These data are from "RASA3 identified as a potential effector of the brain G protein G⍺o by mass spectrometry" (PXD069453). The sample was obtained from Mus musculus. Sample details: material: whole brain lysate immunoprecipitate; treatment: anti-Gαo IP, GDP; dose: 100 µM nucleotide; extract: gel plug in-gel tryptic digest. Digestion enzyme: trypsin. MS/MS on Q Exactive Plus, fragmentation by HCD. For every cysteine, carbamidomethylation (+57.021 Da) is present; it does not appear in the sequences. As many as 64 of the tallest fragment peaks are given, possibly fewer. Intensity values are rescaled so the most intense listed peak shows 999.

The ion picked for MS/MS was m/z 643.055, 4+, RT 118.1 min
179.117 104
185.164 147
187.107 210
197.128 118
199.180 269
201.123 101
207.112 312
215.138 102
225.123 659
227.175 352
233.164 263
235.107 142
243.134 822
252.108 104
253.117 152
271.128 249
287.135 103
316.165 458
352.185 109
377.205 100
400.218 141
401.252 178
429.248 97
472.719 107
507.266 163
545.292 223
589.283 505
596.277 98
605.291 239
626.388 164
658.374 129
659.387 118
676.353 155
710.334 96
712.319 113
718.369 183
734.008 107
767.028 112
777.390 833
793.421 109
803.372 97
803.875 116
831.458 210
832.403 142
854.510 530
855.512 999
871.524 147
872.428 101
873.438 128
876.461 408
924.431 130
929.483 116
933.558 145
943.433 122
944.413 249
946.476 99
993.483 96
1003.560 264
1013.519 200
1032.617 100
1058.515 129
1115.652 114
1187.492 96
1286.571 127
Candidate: no reliable match